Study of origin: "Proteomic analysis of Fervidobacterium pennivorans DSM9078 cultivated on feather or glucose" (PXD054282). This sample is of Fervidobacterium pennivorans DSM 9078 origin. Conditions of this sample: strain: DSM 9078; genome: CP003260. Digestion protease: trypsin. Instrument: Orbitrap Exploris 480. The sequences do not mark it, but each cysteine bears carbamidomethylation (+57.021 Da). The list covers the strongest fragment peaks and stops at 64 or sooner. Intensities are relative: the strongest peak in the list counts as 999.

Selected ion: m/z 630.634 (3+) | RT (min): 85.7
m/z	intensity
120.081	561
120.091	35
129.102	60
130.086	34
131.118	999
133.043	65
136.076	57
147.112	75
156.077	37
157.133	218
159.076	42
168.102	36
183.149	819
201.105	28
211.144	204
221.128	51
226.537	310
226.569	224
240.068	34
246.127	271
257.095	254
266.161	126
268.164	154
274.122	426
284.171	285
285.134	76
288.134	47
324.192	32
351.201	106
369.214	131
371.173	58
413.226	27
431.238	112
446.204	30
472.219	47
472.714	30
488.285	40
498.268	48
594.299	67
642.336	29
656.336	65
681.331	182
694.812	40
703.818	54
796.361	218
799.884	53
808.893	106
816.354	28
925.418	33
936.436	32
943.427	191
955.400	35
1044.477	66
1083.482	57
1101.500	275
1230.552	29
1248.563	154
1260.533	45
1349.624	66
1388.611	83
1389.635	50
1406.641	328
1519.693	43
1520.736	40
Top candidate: LCPIGTFGTFDSYFHK (confidence 0.50); else ICPIGTFGTFDSYFHK (confidence 0.50)
Observed mass: 1888.880 Da
Fragment matches, taking the likeliest candidate: [(120.081, "F immonium"), (129.102, "y(1)-H2O"), (130.086, "y(1)-NH3"), (133.043, "C(cam) immonium"), (136.076, "Y immonium"), (147.112, "y(1)"), (159.076, "internal GT"), (183.149, "internal PI-CO"), (211.144, "internal PI"), (246.127, "a(2)"), (266.161, "y(2)-H2O"), (268.164, "internal PIG"), (274.122, "b(2)"), (284.171, "y(2)"), (285.134, "internal FH"), (369.214, "internal PIGT"), (371.173, "b(3)"), (413.226, "y(3)-H2O"), (431.238, "y(3)"), (472.219, "y(7)^2"), (594.299, "y(4)"), (642.336, "b(6)"), (681.331, "y(5)"), (694.812, "y(12)-H2O^2"), (703.818, "y(12)^2"), (796.361, "y(6)"), (799.884, "y(14)-H2O^2"), (808.893, "y(14)^2"), (925.418, "y(7)-H2O"), (943.427, "y(7)"), (1044.477, "y(8)"), (1083.482, "y(9)-H2O"), (1101.500, "y(9)"), (1230.552, "y(10)-H2O"), (1248.563, "y(10)"), (1349.624, "y(11)"), (1388.611, "y(12)-H2O"), (1406.641, "y(12)")]